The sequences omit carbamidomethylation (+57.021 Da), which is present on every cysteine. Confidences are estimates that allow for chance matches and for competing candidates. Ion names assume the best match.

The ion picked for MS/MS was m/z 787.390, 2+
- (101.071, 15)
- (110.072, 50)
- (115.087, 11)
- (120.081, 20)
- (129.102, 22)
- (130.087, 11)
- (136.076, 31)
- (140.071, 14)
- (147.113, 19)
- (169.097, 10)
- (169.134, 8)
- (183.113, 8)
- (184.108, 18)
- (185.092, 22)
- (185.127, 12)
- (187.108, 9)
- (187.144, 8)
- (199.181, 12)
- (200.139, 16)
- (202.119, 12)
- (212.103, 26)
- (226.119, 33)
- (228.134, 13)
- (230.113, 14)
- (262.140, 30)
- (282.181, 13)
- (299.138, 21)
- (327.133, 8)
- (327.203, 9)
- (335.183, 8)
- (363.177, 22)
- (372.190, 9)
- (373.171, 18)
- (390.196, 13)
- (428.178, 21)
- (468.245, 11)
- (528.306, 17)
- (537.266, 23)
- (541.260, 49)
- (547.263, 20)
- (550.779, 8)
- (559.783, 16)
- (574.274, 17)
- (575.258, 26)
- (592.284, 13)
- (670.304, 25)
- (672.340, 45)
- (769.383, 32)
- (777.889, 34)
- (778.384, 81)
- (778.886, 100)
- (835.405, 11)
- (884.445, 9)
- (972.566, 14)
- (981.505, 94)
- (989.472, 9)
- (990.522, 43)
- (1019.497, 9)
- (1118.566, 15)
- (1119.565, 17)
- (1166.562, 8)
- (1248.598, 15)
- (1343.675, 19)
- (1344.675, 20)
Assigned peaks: y1+ = 147.113, y2+ = 262.140, y3+ = 390.196, y4+ = 537.266, y7+ = 884.445, y8+ = 981.505, y9+ = 1118.566, y9++ = 559.783, y11+ = 1343.675, y11++ = 672.340, b2+ = 230.113, b5+ = 592.284, y1-H2O+ = 129.102, y1-NH3+ = 130.087, y3-H2O+ = 372.190, y3-NH3+ = 373.171, y9-H2O++ = 550.779, b2-H2O+ = 212.103, b5-H2O+ = 574.274, b5-NH3+ = 575.258, b9-NH3+ = 1019.497, b10-NH3+ = 1166.562, a1+ = 101.071, a2+ = 202.119, p-H2O++ = 777.889, p-NH3++ = 778.384, int(PS) = 185.092, int(PQ) = 226.119, int(PQH) = 363.177, int(PQHPS) = 547.263, immonium H = 110.072, immonium F = 120.081, p-NH3++ M+1 = 778.886, y9+ M+1 = 1119.565, y11+ M+1 = 1344.675
Peptide: QTPQHPSFLFQDK as its M+1 isotope (prob. 0.90)
Mods: none | Formula: C72H105N19O21 | Monoisotopic mass: 1571.7732 Da | Protein: Galectin-3-binding protein (LGALS3BP, Q08380) | Measured neutral mass: 1572.765 Da (M+1 peak) | Order taken from the database: Q1-T2, P3-Q4, S7-L9

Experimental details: The sample material stems from Homo sapiens. Fragmentation = HCD.